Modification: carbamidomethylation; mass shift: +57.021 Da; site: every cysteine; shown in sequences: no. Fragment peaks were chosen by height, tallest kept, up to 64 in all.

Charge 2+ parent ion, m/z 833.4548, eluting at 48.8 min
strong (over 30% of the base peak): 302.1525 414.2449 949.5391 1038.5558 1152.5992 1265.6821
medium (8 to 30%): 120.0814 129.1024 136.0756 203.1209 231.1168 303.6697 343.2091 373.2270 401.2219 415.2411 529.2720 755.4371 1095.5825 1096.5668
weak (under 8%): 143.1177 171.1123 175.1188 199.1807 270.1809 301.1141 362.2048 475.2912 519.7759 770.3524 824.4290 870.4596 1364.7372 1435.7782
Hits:
  MVVALGGPADLIDAPAR (moderate, 75%)
  MVAVLGGPADLIDAPAR (very weak, 25%)
These differ by one swap of neighbours.
Neutral mass: 1664.895 Da
Peaks accounted for, assuming the first: 143.12 -> int(VA-CO); 171.11 -> int(VA); 175.12 -> y(1); 203.12 -> a(2); 231.12 -> b(2); 270.18 -> int(VVA); 343.21 -> y(3); 373.23 -> a(4); 401.22 -> b(4); 414.24 -> y(4); 519.78 -> y(10)++; 529.27 -> y(5); 755.44 -> y(7); 870.46 -> y(8); 1038.56 -> y(10); 1095.58 -> y(11); 1152.60 -> y(12); 1265.68 -> y(13); 1435.78 -> y(15)

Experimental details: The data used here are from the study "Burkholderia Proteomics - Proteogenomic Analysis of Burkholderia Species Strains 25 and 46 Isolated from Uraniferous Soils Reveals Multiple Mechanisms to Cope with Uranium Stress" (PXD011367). organism=Burkholderia sp. H5.7(2011). Conditions of this sample: strain: SRS-46; genome: SAMN08567954; material: cells; treatment: uranyl nitrate; dose: 1000 µM uranium; time: 1 day; medium: 4 M medium with 0.04% yeast extract. The sample was digested using trypsin. Which instrument? Q Exactive.